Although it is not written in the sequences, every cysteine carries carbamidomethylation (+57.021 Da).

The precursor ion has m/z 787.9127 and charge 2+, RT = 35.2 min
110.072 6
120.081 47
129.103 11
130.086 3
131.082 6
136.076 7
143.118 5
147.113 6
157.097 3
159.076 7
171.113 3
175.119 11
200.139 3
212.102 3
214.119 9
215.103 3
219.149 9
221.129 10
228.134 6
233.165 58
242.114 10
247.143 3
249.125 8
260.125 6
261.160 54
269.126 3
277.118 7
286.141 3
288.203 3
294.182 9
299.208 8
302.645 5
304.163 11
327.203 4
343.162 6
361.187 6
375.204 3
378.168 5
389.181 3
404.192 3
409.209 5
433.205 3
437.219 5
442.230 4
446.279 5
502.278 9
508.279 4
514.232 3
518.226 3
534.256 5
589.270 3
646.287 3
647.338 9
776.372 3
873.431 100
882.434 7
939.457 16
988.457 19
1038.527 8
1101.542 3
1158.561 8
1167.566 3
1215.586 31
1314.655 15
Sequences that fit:
1) IFVGGIDPELTEER (prob. 90%)
Precursor error: +7.7 ppm | Bonds covered: 12 of 13 | Source protein: Heterolocus tagous nuclear ribonucleoprotein (EmuJ_001150100, A0A068YNJ6) | Protein's organism: Echinococcus multilocularis | Precursor neutral mass: 1573.811 Da
Peak annotations:
- imm F, 120.081
- internal-VG-CO, 129.103
- internal-GI-CO, 143.118
- internal-VG, 157.097
- internal-GI, 171.113
- y1, 175.119
- internal-VGG, 214.119
- internal-FV-CO, 219.149
- internal-GGI, 228.134
- a2, 233.165
- internal-FV, 247.143
- b2, 261.160
- internal-GID, 286.141
- y2, 304.163
- internal-VGGI, 327.203
- internal-GGID, 343.162
- internal-FVGG, 361.187
- y3, 433.205
- y7++, 437.219
- y4, 534.256
- y5, 647.338
- y6, 776.372
- y7, 873.431
- y8, 988.457
- y9, 1101.542
- y10, 1158.561
- y11, 1215.586
- y12, 1314.655
Likely also present: SATFEVGPNYVDFK (2+, m/z 787.38): y1 147.113, b2 159.076, b3 260.125, y2 294.182, y3 409.209, y4 508.279, y7 882.434, y8 939.457, y9 1038.527, y10 1167.566

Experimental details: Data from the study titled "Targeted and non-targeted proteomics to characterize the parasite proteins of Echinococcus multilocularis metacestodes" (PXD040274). The specimen is from Echinococcus multilocularis. Proteins were digested with trypsin. Spectra were acquired by HCD fragmentation.